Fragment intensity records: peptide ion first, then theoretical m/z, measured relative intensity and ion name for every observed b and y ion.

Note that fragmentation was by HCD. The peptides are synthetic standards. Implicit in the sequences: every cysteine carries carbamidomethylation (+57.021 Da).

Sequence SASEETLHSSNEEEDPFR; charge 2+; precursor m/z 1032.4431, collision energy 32
159.08 2 b2
175.12 8 y1
246.11 3 b3
375.15 3 b4
419.24 100 y3
504.19 3 b5
534.27 8 y4
605.24 7 b6
663.31 5 y5
673.78 16 y11^2
718.33 4 b7
730.33 4 y12^2
780.85 11 y13^2
792.35 7 y6
845.37 8 y14^2
855.38 19 b8
909.89 4 y15^2
921.39 3 y7
942.42 10 b9
953.41 9 y16^2
988.93 1 y17^2
1029.45 3 b10
1035.44 5 y8
1122.47 15 y9
1209.50 48 y10
1272.53 3 b12
1346.56 35 y11
1401.58 1 b13
1459.64 8 y12
1530.62 1 b14
1560.69 4 y13
1645.65 10 b15

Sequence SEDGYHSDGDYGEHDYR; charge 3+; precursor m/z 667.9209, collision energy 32
175.12 9 y1
217.08 23 b2
295.64 29 y4^2
332.11 5 b3
338.18 100 y2
360.16 4 y5^2
388.67 17 y6^2
389.13 6 b4
453.21 16 y3
470.20 46 y7^2
527.71 1 y8^2
552.19 1 b5
556.23 9 y9^2
590.27 25 y4
613.74 6 y10^2
642.23 2 b12^2
657.26 16 y11^2
689.25 9 b6
719.31 10 y5
725.78 25 y12^2
775.28 2 b14^2
776.33 28 y6
807.32 3 y13^2
832.79 7 b15^2
835.83 5 y14^2
891.31 3 b8
893.34 14 y15^2
939.40 11 y7
957.86 1 y16^2
1054.42 2 y8
1063.36 23 b10
1111.44 7 y9
1226.47 6 y10
1283.44 3 b12
1313.50 11 y11
1412.49 3 b13
1450.56 1 y12

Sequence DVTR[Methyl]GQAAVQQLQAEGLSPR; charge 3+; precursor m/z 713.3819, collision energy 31
175.12 6 y1
272.17 22 y2
359.20 37 y3
371.70 12 b7^2
407.21 25 b8^2
429.23 3 y8^2
456.75 18 b9^2
472.29 5 y4
520.78 16 b10^2
529.31 48 y5
584.81 34 b11^2
641.35 20 b12^2
658.35 39 y6
671.35 5 b6
729.39 86 y7
740.90 15 b14^2
742.38 18 b7
813.42 71 b8
857.45 100 y8
912.49 92 b9
970.53 49 y9
1040.55 43 b10
1098.59 33 y10
1168.61 21 b11
1226.65 6 y11
1281.69 15 b12

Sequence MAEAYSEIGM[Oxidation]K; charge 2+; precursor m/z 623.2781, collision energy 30
147.11 9 y1
203.08 100 b2
294.15 10 y2
332.13 64 b3
351.17 46 y3
403.16 20 b4
422.20 5 y7^2
464.25 29 y4
593.30 18 y5
680.33 64 y6
843.39 70 y7
914.43 63 y8
1043.47 48 y9
1114.51 29 y10

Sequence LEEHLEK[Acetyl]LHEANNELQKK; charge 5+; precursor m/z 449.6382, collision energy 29
147.11 49 y1
243.13 24 b2
258.68 22 y4^2
275.21 38 y2
323.20 5 y5^2
380.22 4 y6^2
403.27 47 y3
404.21 4 y10^3
434.22 6 b10^3
509.24 15 b4
516.35 100 y4
537.28 17 y9^2
541.62 5 y13^3
579.32 26 y14^3
586.31 14 b9^2
605.81 32 y10^2
622.32 28 b5
625.00 34 y15^3
645.39 19 y5
650.83 17 b10^2
686.35 25 b11^2
743.37 49 b12^2
800.39 25 b13^2
811.93 13 y13^2
921.47 15 b7